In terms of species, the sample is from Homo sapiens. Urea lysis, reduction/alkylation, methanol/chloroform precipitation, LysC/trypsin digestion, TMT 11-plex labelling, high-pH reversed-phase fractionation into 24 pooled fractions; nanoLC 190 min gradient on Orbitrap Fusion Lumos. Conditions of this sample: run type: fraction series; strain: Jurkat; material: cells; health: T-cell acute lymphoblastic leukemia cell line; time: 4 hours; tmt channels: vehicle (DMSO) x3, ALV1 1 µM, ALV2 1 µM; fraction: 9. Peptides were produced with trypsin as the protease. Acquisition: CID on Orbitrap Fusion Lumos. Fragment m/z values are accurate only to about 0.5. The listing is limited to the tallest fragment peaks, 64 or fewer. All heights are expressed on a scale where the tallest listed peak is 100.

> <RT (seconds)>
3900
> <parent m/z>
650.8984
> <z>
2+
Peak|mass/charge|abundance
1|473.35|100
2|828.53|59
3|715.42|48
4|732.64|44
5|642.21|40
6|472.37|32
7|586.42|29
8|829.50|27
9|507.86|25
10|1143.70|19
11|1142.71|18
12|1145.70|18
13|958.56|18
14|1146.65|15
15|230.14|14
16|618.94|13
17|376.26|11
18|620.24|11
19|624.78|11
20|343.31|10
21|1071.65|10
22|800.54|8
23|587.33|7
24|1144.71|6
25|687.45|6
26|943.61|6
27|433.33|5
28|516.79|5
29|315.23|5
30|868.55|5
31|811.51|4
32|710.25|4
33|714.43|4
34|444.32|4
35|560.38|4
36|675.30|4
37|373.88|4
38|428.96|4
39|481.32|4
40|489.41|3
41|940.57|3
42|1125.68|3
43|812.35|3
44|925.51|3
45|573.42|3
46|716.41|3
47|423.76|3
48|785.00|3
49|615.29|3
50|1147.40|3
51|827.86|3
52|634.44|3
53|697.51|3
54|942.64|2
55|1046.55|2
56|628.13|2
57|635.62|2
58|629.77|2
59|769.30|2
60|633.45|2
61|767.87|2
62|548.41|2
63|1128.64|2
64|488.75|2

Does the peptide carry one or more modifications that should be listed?
Yes, record a TMT 6/10/11-plex tag on the N-terminus and a TMT 6/10/11-plex tag on K7.

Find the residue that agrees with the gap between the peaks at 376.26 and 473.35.
The two peaks differ by 97.09; this matches proline (P), residue mass 97.05.

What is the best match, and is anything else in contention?
#1 (tmt)-LENEIPK(tmt) (85%)
#2 (tmt)-LDEQLPK(tmt) (10%)
The fragments do not clearly separate these candidates.

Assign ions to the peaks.
y1 376.26, y2 473.35, y5 829.50, y6 958.56, b1 343.31, b2 472.37, b5 828.53, b6 925.51, y6-H2O 940.57, a1 315.23, a2 444.32, a4 687.45, a5 800.54, y3 or b3 586.42, y4 or b4 715.42, precursor-H2O^2+ 642.21